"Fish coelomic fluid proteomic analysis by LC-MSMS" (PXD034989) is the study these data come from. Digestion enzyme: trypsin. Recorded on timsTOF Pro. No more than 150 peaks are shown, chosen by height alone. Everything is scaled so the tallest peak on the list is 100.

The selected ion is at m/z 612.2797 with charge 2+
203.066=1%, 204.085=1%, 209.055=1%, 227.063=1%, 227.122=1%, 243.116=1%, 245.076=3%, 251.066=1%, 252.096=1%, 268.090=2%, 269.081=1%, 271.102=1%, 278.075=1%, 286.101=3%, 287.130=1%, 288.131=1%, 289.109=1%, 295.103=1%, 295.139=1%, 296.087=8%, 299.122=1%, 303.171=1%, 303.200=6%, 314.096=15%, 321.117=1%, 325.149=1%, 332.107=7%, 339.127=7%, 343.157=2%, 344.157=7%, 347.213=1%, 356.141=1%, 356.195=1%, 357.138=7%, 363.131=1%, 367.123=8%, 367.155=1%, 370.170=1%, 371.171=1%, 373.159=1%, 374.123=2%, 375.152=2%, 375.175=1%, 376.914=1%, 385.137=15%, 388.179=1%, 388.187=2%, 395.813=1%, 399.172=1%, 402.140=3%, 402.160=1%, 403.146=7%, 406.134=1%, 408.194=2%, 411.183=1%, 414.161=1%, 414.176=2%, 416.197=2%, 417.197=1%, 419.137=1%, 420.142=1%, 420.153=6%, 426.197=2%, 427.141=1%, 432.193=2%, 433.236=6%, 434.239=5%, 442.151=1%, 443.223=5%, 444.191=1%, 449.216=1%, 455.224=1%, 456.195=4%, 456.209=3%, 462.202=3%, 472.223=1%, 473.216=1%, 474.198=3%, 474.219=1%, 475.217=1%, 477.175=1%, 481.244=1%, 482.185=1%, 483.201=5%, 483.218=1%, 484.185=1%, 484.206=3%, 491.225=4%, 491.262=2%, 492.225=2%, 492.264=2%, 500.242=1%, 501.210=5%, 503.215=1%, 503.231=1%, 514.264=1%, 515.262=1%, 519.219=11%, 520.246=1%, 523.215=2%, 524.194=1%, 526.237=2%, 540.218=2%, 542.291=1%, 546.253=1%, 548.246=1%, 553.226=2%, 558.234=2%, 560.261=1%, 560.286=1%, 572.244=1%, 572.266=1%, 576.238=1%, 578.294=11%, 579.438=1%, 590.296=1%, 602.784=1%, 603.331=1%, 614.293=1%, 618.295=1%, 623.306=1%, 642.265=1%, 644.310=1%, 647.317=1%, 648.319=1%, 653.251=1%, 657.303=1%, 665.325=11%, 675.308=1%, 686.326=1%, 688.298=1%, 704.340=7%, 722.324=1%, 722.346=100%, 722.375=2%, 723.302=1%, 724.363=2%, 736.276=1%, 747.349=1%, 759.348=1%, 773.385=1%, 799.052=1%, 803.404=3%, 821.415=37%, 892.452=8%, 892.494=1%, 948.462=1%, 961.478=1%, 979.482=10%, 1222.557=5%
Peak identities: 303.200 y3; 491.262 y5; 578.294 y6; 665.325 y7; 722.346 y8; 821.415 y9; 892.452 y10; 979.482 y11; 245.076 b2; 332.107 b3; 403.146 b4; 560.286 y6-H2O; 647.317 y7-H2O; 704.340 y8-H2O; 803.404 y9-H2O; 961.478 y11-H2O; 481.244 y11-H2O++; 227.063 b2-H2O; 314.096 b3-H2O; 385.137 b4-H2O; 375.152 a4; 203.066 internal DS; 363.131 internal SSGM
Peptide candidates:
1. EDSAVGSSGMVGK (confidence 99%)
PTMs: none
Precursor error: -4.2 ppm
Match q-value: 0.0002
Residues whose order the peaks leave open: E1-D2, G9-M10, V11-K13